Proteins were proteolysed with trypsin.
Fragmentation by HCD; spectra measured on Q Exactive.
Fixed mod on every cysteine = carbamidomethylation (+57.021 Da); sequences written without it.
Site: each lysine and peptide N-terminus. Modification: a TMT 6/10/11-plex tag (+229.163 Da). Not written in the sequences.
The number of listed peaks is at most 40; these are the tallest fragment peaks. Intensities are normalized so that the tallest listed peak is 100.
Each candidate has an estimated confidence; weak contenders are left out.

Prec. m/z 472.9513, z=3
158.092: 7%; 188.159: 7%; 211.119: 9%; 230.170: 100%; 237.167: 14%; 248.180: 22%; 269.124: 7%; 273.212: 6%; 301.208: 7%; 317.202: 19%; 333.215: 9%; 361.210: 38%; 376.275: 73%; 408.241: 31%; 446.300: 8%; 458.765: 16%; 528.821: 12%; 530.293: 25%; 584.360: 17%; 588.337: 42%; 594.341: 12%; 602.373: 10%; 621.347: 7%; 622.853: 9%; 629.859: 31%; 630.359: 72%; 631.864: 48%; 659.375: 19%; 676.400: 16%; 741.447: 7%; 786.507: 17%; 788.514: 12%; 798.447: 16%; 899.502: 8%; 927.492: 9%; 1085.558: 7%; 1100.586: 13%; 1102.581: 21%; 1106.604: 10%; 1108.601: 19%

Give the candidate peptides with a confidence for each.
MLNAREPK (very strong)

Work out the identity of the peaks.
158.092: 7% ?; 188.159: 7% ?; 211.119: 9% ?; 230.170: 100% whole tag; 237.167: 14% y(2)^2; 248.180: 22% ?; 269.124: 7% ?; 273.212: 6% ?; 301.208: 7% ?; 317.202: 19% ?; 333.215: 9% a(1); 361.210: 38% b(1); 376.275: 73% y(1); 408.241: 31% b(5)^2; 446.300: 8% a(2); 458.765: 16% ?; 528.821: 12% y(7)^2; 530.293: 25% ?; 584.360: 17% y(3)-H2O; 588.337: 42% b(3); 594.341: 12% ?; 602.373: 10% y(3); 621.347: 7% ?; 622.853: 9% ?; 629.859: 31% ?; 630.359: 72% ?; 631.864: 48% ?; 659.375: 19% b(4); 676.400: 16% ?; 741.447: 7% y(4)-NH3; 786.507: 17% ?; 788.514: 12% ?; 798.447: 16% b(5)-NH3; 899.502: 8% ?; 927.492: 9% b(6)-NH3; 1085.558: 7% ?; 1100.586: 13% ?; 1102.581: 21% ?; 1106.604: 10% ?; 1108.601: 19% ?

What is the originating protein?
Vesicle-fusing ATPase (NSF, P46459), residues 276 to 283.

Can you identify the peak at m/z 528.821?
What appears at m/z 528.821 is y(7)^2, namely the last 7 residues (LNAREPK), charge 2+.